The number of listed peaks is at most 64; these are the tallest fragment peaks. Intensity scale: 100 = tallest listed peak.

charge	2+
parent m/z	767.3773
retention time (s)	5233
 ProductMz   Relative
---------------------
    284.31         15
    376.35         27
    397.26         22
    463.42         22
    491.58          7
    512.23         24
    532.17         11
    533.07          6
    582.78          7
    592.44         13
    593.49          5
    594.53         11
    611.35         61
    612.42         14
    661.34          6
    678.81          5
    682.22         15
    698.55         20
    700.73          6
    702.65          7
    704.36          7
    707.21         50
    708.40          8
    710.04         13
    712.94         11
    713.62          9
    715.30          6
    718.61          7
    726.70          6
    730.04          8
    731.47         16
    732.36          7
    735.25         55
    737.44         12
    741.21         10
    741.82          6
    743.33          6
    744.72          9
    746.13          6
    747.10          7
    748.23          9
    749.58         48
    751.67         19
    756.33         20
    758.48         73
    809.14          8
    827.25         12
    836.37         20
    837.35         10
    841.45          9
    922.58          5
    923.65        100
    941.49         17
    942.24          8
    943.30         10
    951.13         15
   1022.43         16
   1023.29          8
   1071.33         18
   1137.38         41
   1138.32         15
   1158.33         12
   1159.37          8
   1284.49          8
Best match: DPALDVSEDESK(tmt) - 0.99
Mods: a TMT 6/10/11-plex tag on K12
Calculated monoisotopic mass: 1532.7409 Da
Share of listed intensity explained: 59%
Bond coverage: 11 of 11
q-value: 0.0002
Protein's organism: Mus musculus
Measured neutral mass: 1532.740 Da
Order not fixed by the main ion series: none
Labelled peaks: 284.31 = b3, 376.35 = y1, 397.26 = b4, 463.42 = y2, 512.23 = b5, 592.44 = y3, 611.35 = b6, 612.42 = b6 M+1, 661.34 = y10²⁺, 698.55 = b7, 707.21 = y4, 708.40 = y4 M+1, 710.04 = y11²⁺, 758.48 = parent-H2O²⁺, 827.25 = b8, 836.37 = y5, 837.35 = y5 M+1, 923.65 = y6, 1022.43 = y7, 1023.29 = y7 M+1, 1071.33 = b10, 1137.38 = y8, 1138.32 = y8 M+1, 1158.33 = b11, 1159.37 = b11 M+1

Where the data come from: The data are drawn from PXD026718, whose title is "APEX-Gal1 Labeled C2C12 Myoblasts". Source organism: Mus musculus. Lysate methanol-precipitated, dissolved in urea, reduced with TCEP, alkylated with iodoacetamide, biotinylated proteins enriched on streptavidin beads, trypsin digested, TMT labeled and pooled; EASY PepMap RSLC C18 nanoLC on Orbitrap Fusion Tribrid. Recorded for this sample: strain: C2C12; material: myoblast cells; treatment: APEX-galectin-1 proximity labeling; extract: streptavidin enrichment of biotinylated proteins. For digestion, trypsin was used. Tandem mass spectra were obtained on Orbitrap Fusion by means of CID fragmentation. Fragment masses are of low resolution, good to about 0.5 m/z.